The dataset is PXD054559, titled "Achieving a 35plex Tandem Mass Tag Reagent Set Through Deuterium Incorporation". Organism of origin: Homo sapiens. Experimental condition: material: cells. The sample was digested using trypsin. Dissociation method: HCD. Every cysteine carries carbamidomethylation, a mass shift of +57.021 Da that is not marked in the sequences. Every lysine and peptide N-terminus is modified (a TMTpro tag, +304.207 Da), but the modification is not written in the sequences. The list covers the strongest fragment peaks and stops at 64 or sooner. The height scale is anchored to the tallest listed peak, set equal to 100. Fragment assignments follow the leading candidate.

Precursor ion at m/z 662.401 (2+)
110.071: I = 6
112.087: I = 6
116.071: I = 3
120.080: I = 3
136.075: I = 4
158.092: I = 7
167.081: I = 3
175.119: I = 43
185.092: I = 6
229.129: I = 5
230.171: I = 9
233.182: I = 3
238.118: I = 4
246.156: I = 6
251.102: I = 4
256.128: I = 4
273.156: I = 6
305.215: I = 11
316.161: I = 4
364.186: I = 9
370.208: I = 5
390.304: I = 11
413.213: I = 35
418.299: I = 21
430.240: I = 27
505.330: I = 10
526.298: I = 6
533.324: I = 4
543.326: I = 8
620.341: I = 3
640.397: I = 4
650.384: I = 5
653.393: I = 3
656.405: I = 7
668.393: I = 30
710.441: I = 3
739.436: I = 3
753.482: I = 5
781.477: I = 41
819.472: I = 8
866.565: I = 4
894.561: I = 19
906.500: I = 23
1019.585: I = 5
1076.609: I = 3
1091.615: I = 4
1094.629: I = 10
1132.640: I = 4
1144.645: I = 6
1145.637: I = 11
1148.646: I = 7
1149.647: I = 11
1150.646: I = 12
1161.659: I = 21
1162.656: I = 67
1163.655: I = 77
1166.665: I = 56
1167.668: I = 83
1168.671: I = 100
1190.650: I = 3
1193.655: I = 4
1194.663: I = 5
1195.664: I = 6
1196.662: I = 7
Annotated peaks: 175.119 -> y1 | 246.156 -> y2 | 430.240 -> y4 | 543.326 -> y5 | 656.405 -> y6 | 819.472 -> y7 | 906.500 -> y8 | 418.299 -> b1 | 505.330 -> b2 | 668.393 -> b3 | 781.477 -> b4 | 894.561 -> b5 | 158.092 -> y1-NH3 | 229.129 -> y2-NH3 | 316.161 -> y3-NH3 | 413.213 -> y4-NH3 | 526.298 -> y5-NH3 | 650.384 -> b3-H2O | 390.304 -> a1 | 640.397 -> a3 | 753.482 -> a4 | 866.565 -> a5 | 653.393 -> parent-H2O++ | 238.118 -> PSA-H2O internal | 256.128 -> PSA internal | 364.186 -> SYL internal | 112.087 -> immonium R-NH3 | 136.075 -> immonium Y | 305.215 -> intact tag
Leading candidate: LSYLLPSAR
Certainty: secure
Calculated mass: 1322.7883 Da
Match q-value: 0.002
From protein: Dual E2 ubiquitin-conjugating enzyme/E3 ubiquitin-protein ligase BIRC6 (BIRC6, Q9NR09)
Measured neutral mass: 1322.787 Da
Residues whose order the peaks leave open: P6-S7